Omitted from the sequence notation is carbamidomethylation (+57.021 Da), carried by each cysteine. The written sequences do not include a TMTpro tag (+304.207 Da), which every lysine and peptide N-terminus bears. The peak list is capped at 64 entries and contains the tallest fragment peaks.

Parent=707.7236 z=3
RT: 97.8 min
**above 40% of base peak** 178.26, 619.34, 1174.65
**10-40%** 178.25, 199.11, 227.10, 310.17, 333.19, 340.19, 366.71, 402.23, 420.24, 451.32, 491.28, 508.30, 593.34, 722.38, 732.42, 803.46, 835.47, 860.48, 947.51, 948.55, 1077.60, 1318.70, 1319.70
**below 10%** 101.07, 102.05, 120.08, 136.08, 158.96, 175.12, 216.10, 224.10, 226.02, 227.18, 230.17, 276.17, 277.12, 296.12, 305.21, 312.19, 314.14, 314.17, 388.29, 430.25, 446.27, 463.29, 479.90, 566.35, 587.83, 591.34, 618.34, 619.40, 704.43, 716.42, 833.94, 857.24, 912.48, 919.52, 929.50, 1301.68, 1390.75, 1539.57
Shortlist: {"DAQLAGSPELLEFLGTR": "99%"}
Theoretical neutral mass: 2120.1438 Da
Precursor error: +2.4 ppm
Bonds covered: 16 of 16
Order taken from the database: none
Fragment assignments: 619.34 [b3], 1174.65 [y10], 227.10 [int(PE)], 722.38 [y6], 835.47 [y7], 732.42 [b4], 948.55 [y8], 803.46 [b5], 593.34 [y5], 947.51 [b7], 1319.70 [y12 13C], 491.28 [b2], 340.19 [int(PEL)], 420.24 [b1], 1318.70 [y12], 333.19 [y3], 860.48 [b6], 199.11 [int(PE-CO)], 1077.60 [y9], 929.50 [b7-H2O], 175.12 [y1], 591.34 [a3], 919.52 [a7], 446.27 [y4], 704.43 [a4], 296.12 [int(SPE-H2O)], 587.83 [y10^2], 314.14 [int(SPE)], 305.21 [whole tag], 463.29 [a2], 277.12 [int(EF)], 1301.68 [y12-NH3], 102.05 [immonium E], 120.08 [immonium F], 227.18 [int(LL)], 101.07 [immonium Q], 276.17 [y2], 216.10 [int(AGS)]

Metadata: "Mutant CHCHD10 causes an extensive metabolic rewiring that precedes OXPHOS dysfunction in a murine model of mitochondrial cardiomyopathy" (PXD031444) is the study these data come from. Organism: Mus musculus. Conditions of this sample: material: heart. The peptides come from proteins digested with trypsin. Note that the data were acquired on Orbitrap Fusion Lumos with HCD fragmentation.